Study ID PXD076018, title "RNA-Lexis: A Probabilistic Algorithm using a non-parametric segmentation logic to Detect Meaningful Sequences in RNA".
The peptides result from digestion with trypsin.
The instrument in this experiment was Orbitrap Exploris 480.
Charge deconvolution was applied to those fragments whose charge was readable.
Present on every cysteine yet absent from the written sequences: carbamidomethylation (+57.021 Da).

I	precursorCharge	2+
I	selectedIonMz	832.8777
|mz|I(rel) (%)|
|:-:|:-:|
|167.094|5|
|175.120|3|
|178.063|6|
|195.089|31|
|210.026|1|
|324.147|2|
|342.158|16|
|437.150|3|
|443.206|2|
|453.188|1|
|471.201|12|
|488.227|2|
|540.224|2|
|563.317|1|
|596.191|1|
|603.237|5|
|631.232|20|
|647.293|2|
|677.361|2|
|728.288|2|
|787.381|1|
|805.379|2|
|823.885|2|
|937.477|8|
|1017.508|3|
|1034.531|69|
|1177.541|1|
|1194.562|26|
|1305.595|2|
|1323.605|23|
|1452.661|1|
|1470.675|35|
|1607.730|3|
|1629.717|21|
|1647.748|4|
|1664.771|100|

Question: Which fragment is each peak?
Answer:
167.094	a2
175.120	y1
195.089	b2
324.147	b3-18
342.158	b3
437.150	int FEC
443.206	a4
453.188	b4-18
471.201	b4
563.317	y5
603.237	a5
631.232	b5
677.361	y6
728.288	b6
937.477	y8
1017.508	y9-17
1034.531	y9
1177.541	y10-17
1194.562	y10
1305.595	y11-18
1323.605	y11
1452.661	y12-18
1470.675	y12
1607.730	y13

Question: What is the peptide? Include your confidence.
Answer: GHFECPPYNSSTIR
Estimated confidence: 0.99

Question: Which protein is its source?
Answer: Lariat debranching enzyme (DBR1, Q9UK59), residues 135 to 148.

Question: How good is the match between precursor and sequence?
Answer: The error is -0.3 ppm, given a calculated m/z of 832.8779.